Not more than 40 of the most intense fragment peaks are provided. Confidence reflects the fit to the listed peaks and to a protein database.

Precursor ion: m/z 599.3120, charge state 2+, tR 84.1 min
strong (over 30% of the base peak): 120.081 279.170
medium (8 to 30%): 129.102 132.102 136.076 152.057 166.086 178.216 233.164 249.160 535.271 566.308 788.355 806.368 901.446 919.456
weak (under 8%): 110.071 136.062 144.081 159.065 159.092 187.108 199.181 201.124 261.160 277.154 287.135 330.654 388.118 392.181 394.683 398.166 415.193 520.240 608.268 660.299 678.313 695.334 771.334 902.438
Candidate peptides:
1. YLDQGTQIFL, 0.99
Mods: none
Molecular formula: C56H84N12O17
Error: +1.4 ppm
Bonds covered: 7 of 9
Source protein: Protein-L-histidine N-pros-methyltransferase (METTL9, Q9H1A3)
Position in protein: 76-85
Organism: Homo sapiens
Peak annotations: 120.081: imm(F); 279.170: y2; 806.368: b7; 788.355: b7-18; 919.456: b8; 132.102: y1; 136.076: imm(Y); 901.446: b8-18; 249.160: a2; 261.160: y2-18; 277.154: b2; 520.240: b4; 660.299: b6-18; 287.135: int(QGT); 392.181: b3; 678.313: b6; 415.193: int(QGTQ)

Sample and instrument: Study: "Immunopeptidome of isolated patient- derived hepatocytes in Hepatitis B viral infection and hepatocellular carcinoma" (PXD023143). The specimen is from Homo sapiens. Conditions of this sample: extract: HLA-I bound peptides (immunoprecipitation). The workflow contained no protease digestion step. Which instrument and fragmentation? Orbitrap Fusion Lumos and HCD.